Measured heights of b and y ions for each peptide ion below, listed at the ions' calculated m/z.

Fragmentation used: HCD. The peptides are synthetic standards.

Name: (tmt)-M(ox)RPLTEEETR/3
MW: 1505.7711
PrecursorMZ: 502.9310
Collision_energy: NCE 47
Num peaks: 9
175.12 79 y(1)
276.17 100 y(2)
405.21 20 y(3)
534.25 25 y(4)
565.79 7 y(9)++
663.29 20 y(5)
764.34 37 y(6)
877.43 12 y(7)
974.48 37 y(8)

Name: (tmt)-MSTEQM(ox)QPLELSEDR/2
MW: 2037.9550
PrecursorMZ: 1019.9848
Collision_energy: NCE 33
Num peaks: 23
175.12 100 y(1)
290.15 40 y(2)
361.21 58 b(1)
419.19 7 y(3)
448.24 24 b(2)
506.22 20 y(4)
549.29 17 b(3)
619.30 43 y(5)
678.33 42 b(4)
748.35 16 y(6)
806.39 39 b(5)
861.43 7 y(7)
953.43 21 b(6)
958.48 60 y(8)
1081.49 26 b(7)
1086.54 14 y(9)
1233.58 3 y(10)
1291.62 4 b(9)
1361.64 3 y(11)
1420.66 5 b(10)
1490.68 2 y(12)
1591.73 2 y(13)
1678.76 3 y(14)

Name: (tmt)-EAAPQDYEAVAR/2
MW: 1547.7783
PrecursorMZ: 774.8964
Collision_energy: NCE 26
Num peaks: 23
175.12 32 y(1)
246.16 5 y(2)
345.22 3 y(3)
359.21 48 b(1)
416.26 34 y(4)
430.25 43 b(2)
501.29 100 b(3)
524.76 4 y(9)++
545.30 3 y(5)
598.34 1 b(4)
708.37 82 y(6)
726.40 7 b(5)
823.39 4 y(7)
841.43 64 b(6)
951.45 1 y(8)
1004.49 3 b(7)
1048.51 39 y(9)
1119.54 11 y(10)
1133.53 11 b(8)
1190.58 17 y(11)
1204.57 5 b(9)
1303.64 5 b(10)
1374.67 8 b(11)

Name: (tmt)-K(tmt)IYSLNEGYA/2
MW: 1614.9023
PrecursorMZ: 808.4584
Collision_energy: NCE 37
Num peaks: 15
253.12 15 y(2)
310.14 2 y(3)
532.35 43 b(5)++
587.43 41 b(1)
589.37 100 b(6)++
653.89 54 b(7)++
682.40 59 b(8)++
700.51 19 b(2)
763.93 3 b(9)++
863.58 16 b(3)
950.61 18 b(4)
1063.69 9 b(5)
1177.73 11 b(6)
1306.78 4 b(7)
1363.80 5 b(8)

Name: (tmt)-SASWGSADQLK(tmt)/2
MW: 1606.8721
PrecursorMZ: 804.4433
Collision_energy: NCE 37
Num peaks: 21
317.20 69 b(1)
376.28 100 y(1)
388.24 61 b(2)
474.27 2 y(7)++
475.27 87 b(3)
489.36 40 y(2)
617.42 79 y(3)
646.35 1 y(10)++
661.35 29 b(4)
718.37 27 b(5)
732.45 22 y(4)
803.48 15 y(5)
876.44 13 b(7)
890.51 15 y(6)
947.54 38 y(7)
991.47 72 b(8)
1119.53 26 b(9)
1133.62 14 y(8)
1220.65 13 y(9)
1232.61 10 b(10)
1291.68 8 y(10)

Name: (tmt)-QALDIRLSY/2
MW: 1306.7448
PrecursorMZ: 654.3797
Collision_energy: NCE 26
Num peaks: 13
182.08 2 y(1)
269.11 2 y(2)
358.23 4 b(1)
429.27 2 b(2)
463.78 5 b(6)++
520.33 1 b(7)++
542.35 3 b(3)
563.84 3 b(8)++
651.38 93 y(5)
657.38 100 b(4)
770.46 2 b(5)
879.49 2 y(7)
950.53 5 y(8)

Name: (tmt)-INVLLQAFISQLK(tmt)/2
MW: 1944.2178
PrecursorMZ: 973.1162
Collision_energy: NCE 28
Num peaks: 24
343.25 38 b(1)
376.28 61 y(1)
457.30 18 b(2)
489.36 26 y(2)
556.37 33 b(3)
617.42 17 y(3)
669.45 52 b(4)
704.45 37 y(4)
782.53 48 b(5)
817.53 19 y(5)
910.59 41 b(6)
964.60 100 y(6)
981.63 36 b(7)
1035.64 39 y(7)
1128.70 24 b(8)
1163.70 49 y(8)
1241.78 25 b(9)
1276.78 42 y(9)
1328.81 7 b(10)
1389.87 31 y(10)
1456.87 6 b(11)
1488.94 8 y(11)
1569.96 14 b(12)
1602.98 28 y(12)

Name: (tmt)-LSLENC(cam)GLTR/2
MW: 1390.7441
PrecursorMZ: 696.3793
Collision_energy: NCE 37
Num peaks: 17
175.12 100 y(1)
276.17 14 y(2)
343.25 57 b(1)
389.25 5 y(3)
430.29 46 b(2)
446.27 17 y(4)
543.37 40 b(3)
606.30 14 y(5)
672.41 61 b(4)
720.35 54 y(6)
786.46 35 b(5)
849.39 21 y(7)
946.49 20 b(6)
962.47 21 y(8)
1003.51 57 b(7)
1049.50 92 y(9)
1116.59 17 b(8)

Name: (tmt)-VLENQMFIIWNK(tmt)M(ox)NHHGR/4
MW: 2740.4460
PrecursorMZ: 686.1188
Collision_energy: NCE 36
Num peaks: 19
175.12 13 y(1)
232.14 8 y(2)
329.24 27 b(1)
369.20 14 y(3)
442.32 62 b(2)
506.26 6 y(4)
513.27 6 y(10)+++
571.37 72 b(3)
619.82 15 y(8)++
685.41 54 b(4)
712.86 41 y(9)++
769.40 34 y(10)++
813.47 100 b(5)
825.95 31 y(11)++
837.44 6 b(16)+++
899.48 39 y(12)++
944.51 49 b(6)
965.00 7 y(13)++
1091.58 26 b(7)

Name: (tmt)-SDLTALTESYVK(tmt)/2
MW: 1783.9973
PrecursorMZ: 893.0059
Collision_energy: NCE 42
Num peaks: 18
317.20 15 b(1)
376.28 50 y(1)
432.23 100 b(2)
475.34 18 y(2)
545.31 23 b(3)
638.41 7 y(3)
646.36 30 b(4)
717.40 32 b(5)
725.44 10 y(4)
830.48 13 b(6)
854.48 4 y(5)
931.53 4 b(7)
955.53 5 y(6)
1060.57 4 b(8)
1068.61 2 y(7)
1139.65 2 y(8)
1147.60 3 b(9)
1240.70 1 y(9)

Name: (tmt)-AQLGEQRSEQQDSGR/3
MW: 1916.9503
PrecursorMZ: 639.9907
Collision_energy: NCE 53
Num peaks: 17
175.12 58 y(1)
232.14 12 y(2)
301.21 56 b(1)
319.17 100 y(3)
429.27 65 b(2)
434.20 7 y(4)
506.79 2 b(7)++
542.35 12 b(3)
562.26 3 y(5)
599.37 15 b(4)
614.83 2 b(9)++
690.32 4 y(6)
728.41 8 b(5)
800.40 2 b(12)++
819.36 2 y(7)
856.47 2 b(6)
906.39 5 y(8)